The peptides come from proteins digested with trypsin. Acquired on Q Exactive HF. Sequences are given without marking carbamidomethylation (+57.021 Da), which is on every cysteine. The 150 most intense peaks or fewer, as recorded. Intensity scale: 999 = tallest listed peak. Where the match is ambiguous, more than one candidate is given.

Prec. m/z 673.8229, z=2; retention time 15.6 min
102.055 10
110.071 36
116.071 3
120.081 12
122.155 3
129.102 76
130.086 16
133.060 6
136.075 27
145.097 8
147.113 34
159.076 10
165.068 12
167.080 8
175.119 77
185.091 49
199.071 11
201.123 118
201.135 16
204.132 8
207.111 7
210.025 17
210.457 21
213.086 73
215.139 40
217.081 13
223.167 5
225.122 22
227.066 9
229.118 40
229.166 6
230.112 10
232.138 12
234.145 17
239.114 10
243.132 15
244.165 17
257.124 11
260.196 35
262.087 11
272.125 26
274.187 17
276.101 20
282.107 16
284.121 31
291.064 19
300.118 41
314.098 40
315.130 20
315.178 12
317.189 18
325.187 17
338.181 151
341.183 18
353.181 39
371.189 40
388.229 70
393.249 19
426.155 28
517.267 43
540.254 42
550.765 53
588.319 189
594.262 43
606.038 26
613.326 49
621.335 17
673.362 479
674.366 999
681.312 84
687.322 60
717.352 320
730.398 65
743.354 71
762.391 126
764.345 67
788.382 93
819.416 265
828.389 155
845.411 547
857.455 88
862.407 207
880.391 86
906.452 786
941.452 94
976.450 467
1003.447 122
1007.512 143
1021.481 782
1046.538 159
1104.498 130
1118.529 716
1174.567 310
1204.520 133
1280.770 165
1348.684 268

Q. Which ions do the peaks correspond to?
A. 175.119 (y1 +R), 317.189 (y3 +AA), 388.229 (y4 +A), 517.267 (y5 +E), 588.319 (y6 +A), 717.352 (y7 +E), 845.411 (y8 +Q), 976.450 (y9 +M), 1104.498 (y10 +Q), 243.132 (b2 +EI), 371.189 (b3 +Q), 828.389 (y8-NH3), 225.122 (b2-H2O), 353.181 (b3-H2O), 102.055 (a1), 215.139 (a2), 272.125 (internal-AEA)

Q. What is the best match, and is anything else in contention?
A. EIQMQEAEAAAR (99%)